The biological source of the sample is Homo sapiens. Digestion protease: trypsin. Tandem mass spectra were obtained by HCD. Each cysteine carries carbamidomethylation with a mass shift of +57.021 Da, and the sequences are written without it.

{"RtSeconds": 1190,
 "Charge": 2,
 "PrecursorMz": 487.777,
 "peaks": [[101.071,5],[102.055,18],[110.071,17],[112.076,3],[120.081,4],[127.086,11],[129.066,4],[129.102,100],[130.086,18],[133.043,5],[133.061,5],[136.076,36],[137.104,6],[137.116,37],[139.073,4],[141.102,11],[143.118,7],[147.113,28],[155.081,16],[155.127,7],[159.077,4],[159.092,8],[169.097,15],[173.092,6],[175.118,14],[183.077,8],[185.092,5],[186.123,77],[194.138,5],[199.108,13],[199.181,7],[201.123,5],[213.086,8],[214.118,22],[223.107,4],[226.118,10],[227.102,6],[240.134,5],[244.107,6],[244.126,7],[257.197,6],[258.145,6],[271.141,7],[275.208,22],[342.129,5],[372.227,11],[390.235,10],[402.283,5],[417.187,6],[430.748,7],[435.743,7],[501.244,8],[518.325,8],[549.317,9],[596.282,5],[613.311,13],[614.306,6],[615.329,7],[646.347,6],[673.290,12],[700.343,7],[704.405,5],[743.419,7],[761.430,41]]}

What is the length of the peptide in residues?
Its length is 8 residues.

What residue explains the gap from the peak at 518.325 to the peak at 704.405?
The gap is 186.080, which matches tryptophan (W), residue mass 186.079.

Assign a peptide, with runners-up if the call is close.
NVGWKDKK
Probability correct: 0.99

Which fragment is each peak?
y1-H2O (129.102), y1-NH3 (130.086), y1 (147.113), imm W (159.092), a2 (186.123), b2 (214.118), y2-H2O (257.197), b3 (271.141), y2 (275.208), y3-H2O (372.227), y3 (390.235), y7^2 (430.748), y4 (518.325), b6 (700.343), y5 (704.405), y6-H2O (743.419), y6 (761.430)

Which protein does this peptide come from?
Cartilage oligomeric matrix protein (COMP, P49747), residues 673 to 680.

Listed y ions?
y1, y2, y3, y4, y5, y6 and y7.